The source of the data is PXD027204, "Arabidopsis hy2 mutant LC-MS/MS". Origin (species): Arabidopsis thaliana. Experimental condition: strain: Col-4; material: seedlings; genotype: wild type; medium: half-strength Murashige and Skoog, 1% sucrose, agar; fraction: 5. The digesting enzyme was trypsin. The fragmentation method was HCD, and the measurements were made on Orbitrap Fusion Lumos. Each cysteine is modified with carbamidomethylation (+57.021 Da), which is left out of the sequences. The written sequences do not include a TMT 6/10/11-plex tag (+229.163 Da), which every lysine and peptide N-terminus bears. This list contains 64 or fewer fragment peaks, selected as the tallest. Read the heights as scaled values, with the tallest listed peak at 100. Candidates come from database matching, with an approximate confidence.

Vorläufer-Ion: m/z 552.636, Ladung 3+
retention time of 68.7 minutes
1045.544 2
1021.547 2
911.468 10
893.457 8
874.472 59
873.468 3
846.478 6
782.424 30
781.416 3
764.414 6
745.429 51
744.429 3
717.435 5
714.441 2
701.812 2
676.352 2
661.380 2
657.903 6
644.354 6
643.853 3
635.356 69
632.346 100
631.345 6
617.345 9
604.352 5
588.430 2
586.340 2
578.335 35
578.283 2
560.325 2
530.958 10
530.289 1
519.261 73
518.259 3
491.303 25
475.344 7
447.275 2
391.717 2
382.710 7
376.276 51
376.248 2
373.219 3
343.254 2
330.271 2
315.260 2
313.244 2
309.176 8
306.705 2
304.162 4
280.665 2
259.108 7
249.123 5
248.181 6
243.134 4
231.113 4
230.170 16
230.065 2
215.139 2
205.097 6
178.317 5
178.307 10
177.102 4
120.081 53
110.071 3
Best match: SSDIIEFGSDK
P(correct): 0.99
Mods: only the fixed ones; Calculated mass: 1654.8820 Da; Backbone bonds with an ion: 8 of 10; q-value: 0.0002; Observed mass: 1654.886 Da
Annotated peaks:
1045.544 2 n/a
1021.547 2 b7
911.468 10 y6
893.457 8 y6-H2O
874.472 59 b6
873.468 3 n/a
846.478 6 a6
782.424 30 y5
781.416 3 n/a
764.414 6 y5-H2O
745.429 51 b5
744.429 3 n/a
717.435 5 a5
714.441 2 n/a
701.812 2 n/a
676.352 2 n/a
661.380 2 n/a
657.903 6 n/a
644.354 6 n/a
643.853 3 n/a
635.356 69 y4
632.346 100 b4
631.345 6 n/a
617.345 9 y4-H2O
604.352 5 a4
588.430 2 n/a
586.340 2 n/a
578.335 35 y3
578.283 2 n/a
560.325 2 y3-H2O
530.958 10 n/a
530.289 1 n/a
519.261 73 b3
518.259 3 n/a
491.303 25 y2
475.344 7 n/a
447.275 2 n/a
391.717 2 y5²⁺
382.710 7 y5-H2O²⁺
376.276 51 y1
376.248 2 n/a
373.219 3 n/a
343.254 2 n/a
330.271 2 n/a
315.260 2 n/a
313.244 2 n/a
309.176 8 y4-H2O²⁺
306.705 2 n/a
304.162 4 n/a
280.665 2 y3-H2O²⁺
259.108 7 n/a
249.123 5 n/a
248.181 6 n/a
243.134 4 int(IE)
231.113 4 n/a
230.170 16 whole tag
230.065 2 n/a
215.139 2 int(IE-CO)
205.097 6 int(FG)
178.317 5 n/a
178.307 10 n/a
177.102 4 int(FG-CO)
120.081 53 imm(F)
110.071 3 n/a